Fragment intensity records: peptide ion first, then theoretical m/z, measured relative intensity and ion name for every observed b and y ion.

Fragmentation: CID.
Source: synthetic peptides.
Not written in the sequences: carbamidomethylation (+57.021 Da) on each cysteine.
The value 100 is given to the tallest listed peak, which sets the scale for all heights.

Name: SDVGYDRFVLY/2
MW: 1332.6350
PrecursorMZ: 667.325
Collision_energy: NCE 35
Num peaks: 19
295.165 35 y2
302.135 2 b3
359.156 2 b4
394.234 1 y3
470.712 1 b8^2
520.246 12 b9^2
522.219 5 b5
541.302 2 y4
566.295 15 y9^2
576.788 100 b10^2
637.246 3 b6
697.403 3 y5
793.348 4 b7
812.430 9 y6
940.416 7 b8
975.493 4 y7
1032.515 12 y8
1039.484 75 b9
1152.568 30 b10

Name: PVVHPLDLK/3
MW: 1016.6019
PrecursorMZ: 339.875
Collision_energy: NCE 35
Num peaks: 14
147.113 2 y1
197.128 3 b2
217.132 2 b4^2
260.197 40 y2
293.184 17 y5^2
296.197 7 b3
322.200 5 b6^2
361.713 1 y6^2
379.713 100 b7^2
411.248 6 y7^2
433.256 9 b4
436.255 1 b8^2
460.782 3 y8^2
585.361 3 y5

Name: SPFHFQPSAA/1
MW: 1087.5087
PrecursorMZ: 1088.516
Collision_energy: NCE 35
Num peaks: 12
345.177 2 y4
469.219 7 b4
473.235 3 y5
616.288 19 b5
620.304 1 y6
744.346 100 b6
757.363 38 y7
841.399 4 b7
904.431 15 y8
928.431 6 b8
999.468 36 b9
1001.484 3 y9

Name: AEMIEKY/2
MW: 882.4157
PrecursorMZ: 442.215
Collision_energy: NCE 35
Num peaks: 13
182.081 35 y1
201.087 53 b2
276.655 1 y4^2
310.176 20 y2
332.127 27 b3
342.175 13 y5^2
351.678 10 b6^2
406.697 4 y6^2
552.303 34 y4
574.254 19 b5
683.343 100 y5
702.349 45 b6
812.386 2 y6

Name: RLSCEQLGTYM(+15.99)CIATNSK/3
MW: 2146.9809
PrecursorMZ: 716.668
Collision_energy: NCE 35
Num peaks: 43
234.145 17 y2
270.192 8 b2
348.188 29 y3
357.224 12 b3
387.682 21 b6^2
397.197 17 y7^2
444.224 29 b7^2
449.235 75 y4
470.715 21 y8^2
472.735 17 b8^2
517.255 21 b4
520.273 100 y5
523.258 29 b9^2
552.247 38 y9^2
602.770 33 y10^2
604.790 25 b10^2
631.281 25 y11^2
633.357 58 y6
646.298 25 b5
678.308 75 b11^2
687.823 50 y12^2
751.853 8 y13^2
758.323 12 b12^2
774.356 58 b6
793.387 83 y7
814.865 100 b13^2
816.374 58 y14^2
850.384 92 b14^2
887.440 67 b7
896.389 12 y15^2
900.908 58 b15^2
939.905 17 y16^2
940.423 75 y8
944.462 25 b8
957.929 71 b16^2
996.447 12 y17^2
1001.445 38 b17^2
1045.510 21 b9
1103.486 21 y9
1204.534 8 y10
1208.573 8 b10
1261.555 21 y11
1355.608 4 b11

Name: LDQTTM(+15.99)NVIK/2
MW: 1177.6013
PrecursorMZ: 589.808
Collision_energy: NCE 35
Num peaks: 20
229.118 15 b2
260.197 25 y2
357.177 20 b3
359.265 7 y3
361.199 2 y6^2
411.723 2 y7^2
458.225 35 b4
473.308 25 y4
475.752 100 y8^2
533.266 23 y9^2
559.272 14 b5
620.344 31 y5
706.308 8 b6
721.391 60 y6
820.351 3 b7
822.439 92 y7
919.419 23 b8
950.498 27 y8
1032.503 42 b9
1065.525 8 y9

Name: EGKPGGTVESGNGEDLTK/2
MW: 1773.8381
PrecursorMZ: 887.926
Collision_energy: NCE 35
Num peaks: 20
361.245 14 y3
476.271 14 y4
662.336 9 y6
730.847 55 y15^2
794.894 32 y16^2
814.874 5 b17^2
823.405 41 y17^2
833.400 14 y8
855.421 14 b9
920.432 36 y9
1049.475 18 y10
1148.543 14 y11
1249.591 9 y12
1299.581 5 b14
1306.612 5 y13
1363.634 9 y14
1414.608 14 b15
1460.686 100 y15
1527.692 5 b16
1628.740 5 b17